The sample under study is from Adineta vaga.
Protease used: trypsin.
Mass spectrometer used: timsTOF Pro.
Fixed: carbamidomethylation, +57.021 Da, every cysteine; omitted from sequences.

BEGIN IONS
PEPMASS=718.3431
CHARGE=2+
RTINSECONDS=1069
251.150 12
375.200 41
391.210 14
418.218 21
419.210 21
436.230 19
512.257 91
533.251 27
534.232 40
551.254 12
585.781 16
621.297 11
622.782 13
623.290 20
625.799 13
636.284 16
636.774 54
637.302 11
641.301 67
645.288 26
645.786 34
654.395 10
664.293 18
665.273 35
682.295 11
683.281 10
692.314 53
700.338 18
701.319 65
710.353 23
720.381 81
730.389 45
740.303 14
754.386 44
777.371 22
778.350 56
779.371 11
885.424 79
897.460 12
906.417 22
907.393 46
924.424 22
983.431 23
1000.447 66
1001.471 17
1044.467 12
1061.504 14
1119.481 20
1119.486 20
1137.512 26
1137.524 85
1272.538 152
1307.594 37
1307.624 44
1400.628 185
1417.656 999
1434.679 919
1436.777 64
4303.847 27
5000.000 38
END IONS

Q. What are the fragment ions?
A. y4 (375.200), b4-H2O (418.218), b4-NH3 (419.210), b4 (436.230), y5 (512.257), b5-H2O (533.251), b5-NH3 (534.232), b5 (551.254), y6-H2O (623.290), y11(2+) (625.799), b12-H2O(2+) (636.284), b12-NH3(2+) (636.774), y6 (641.301), b12(2+) (645.288), b12(2+) isotope (645.786), b6-H2O (664.293), b6-NH3 (665.273), b6 (682.295), y7 (754.386), b7-H2O (777.371), b7-NH3 (778.350), y8 (885.424), b8-H2O (906.417), b8-NH3 (907.393), b8 (924.424), y9-NH3 (983.431), y9 (1000.447), b9-NH3 (1044.467), y10-H2O (1119.486), y10 (1137.512), b12-NH3 (1272.538), y12 (1307.624)

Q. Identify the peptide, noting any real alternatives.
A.
1. QGIHDMLEHGGNK	confident

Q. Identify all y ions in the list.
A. y4, y5, y6, y7, y8, y9, y10, y11 and y12.

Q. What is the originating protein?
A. Uncharacterized protein (XAT740_LOCUS18560, A0A814PIS6, Adineta ricciae), residues 871 to 883 (shared; other genes: 8).